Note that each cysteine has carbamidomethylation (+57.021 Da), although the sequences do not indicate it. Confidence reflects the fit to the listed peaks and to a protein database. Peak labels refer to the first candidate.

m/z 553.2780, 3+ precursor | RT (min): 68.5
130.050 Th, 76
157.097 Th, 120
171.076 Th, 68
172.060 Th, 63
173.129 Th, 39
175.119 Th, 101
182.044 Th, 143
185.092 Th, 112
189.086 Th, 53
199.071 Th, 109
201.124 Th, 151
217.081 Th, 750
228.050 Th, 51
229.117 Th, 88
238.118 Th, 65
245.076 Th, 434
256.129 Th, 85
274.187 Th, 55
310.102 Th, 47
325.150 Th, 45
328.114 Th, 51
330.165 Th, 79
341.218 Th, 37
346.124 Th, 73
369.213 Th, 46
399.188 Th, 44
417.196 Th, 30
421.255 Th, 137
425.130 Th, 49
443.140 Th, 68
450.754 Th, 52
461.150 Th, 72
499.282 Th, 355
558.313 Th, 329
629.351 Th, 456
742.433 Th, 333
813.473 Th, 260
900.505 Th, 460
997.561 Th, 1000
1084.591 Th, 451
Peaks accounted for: 157.097: SP-CO internal, 173.129: LS-CO internal, 175.119: y1, 185.092: SP internal, 201.124: LS internal, 217.081: a2, 228.050: b2-NH3, 229.117: DL internal, 238.118: PSA-H2O internal, 245.076: b2, 256.129: PSA internal, 274.187: y2, 328.114: b3-H2O, 330.165: TDL internal, 346.124: b3, 369.213: PSAL internal, 417.196: TDLS internal, 421.255: y3, 443.140: b4-H2O, 450.754: y8²⁺, 461.150: b4, 499.282: y9²⁺, 558.313: y4, 629.351: y5, 742.433: y6, 813.473: y7, 900.505: y8, 997.561: y9, 1084.591: y10
Assignment: N(deam)ETDLSPSALAHFVR, probability 95%
Molecular formula: C72H112N20O25
Precursor mass error: +0.9 ppm
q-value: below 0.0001

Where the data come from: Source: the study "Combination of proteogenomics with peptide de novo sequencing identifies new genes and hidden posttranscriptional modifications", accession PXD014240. The sample material stems from Sordaria macrospora. Experimental condition: strain: R19027 (wild type); genotype: wild type; genome: PRJNA391581; material: mycelium; time: 7 days; medium: BMM liquid medium; method: trypsin digestion, pH 8. Proteolysis was carried out with trypsin.